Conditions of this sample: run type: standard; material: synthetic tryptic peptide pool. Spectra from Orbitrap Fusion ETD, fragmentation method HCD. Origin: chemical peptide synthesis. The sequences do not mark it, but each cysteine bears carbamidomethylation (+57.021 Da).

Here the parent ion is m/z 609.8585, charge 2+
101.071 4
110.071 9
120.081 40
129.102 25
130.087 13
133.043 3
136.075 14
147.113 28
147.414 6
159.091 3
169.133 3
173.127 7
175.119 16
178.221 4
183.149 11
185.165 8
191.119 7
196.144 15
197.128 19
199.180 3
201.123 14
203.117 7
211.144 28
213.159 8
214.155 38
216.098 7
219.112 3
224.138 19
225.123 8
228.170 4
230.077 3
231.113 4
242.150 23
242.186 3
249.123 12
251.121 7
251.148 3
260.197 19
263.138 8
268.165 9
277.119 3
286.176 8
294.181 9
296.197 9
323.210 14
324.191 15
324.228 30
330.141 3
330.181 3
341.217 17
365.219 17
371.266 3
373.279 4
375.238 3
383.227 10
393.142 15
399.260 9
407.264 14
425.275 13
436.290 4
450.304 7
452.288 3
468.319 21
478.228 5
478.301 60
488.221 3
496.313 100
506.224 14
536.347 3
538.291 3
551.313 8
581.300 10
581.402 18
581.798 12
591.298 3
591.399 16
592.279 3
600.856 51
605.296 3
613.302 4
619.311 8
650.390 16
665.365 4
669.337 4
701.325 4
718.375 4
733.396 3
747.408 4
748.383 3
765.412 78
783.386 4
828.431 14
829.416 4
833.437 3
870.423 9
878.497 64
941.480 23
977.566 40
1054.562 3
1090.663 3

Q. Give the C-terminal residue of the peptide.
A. K, lysine.

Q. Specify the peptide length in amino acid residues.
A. It has 10 residues.

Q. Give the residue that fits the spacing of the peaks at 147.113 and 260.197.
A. Spacing 113.084 -> leucine or isoleucine (L/I), residue mass 113.084.

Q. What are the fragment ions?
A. 765.412 = y6, 878.497 = y7, 600.856 = prec-H2O++, 977.566 = y8, 214.155 = a2, 147.113 = y1, 129.102 = y1-H2O, 242.150 = b2, 224.138 = b2-H2O, 260.197 = y2, 341.217 = b3, 650.390 = y5, 393.142 = internal DNY, 324.191 = b3-NH3, 136.075 = Y immonium, 506.224 = internal LDNY, 828.431 = b7-H2O, 323.210 = b3-H2O, 130.087 = y1-NH3, 225.123 = b2-NH3, 185.165 = internal LV-CO, 551.313 = b5-H2O, 213.159 = internal LV, 101.071 = a1, 373.279 = y3, 747.408 = y6-H2O, 436.290 = b4-H2O, 829.416 = b7-NH3, 665.365 = b6-H2O, 748.383 = y6-NH3, 230.077 = internal DN, 242.186 = y2-H2O, 536.347 = y4, 1090.663 = y9

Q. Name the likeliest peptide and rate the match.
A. QLVLDNYILK - 0.99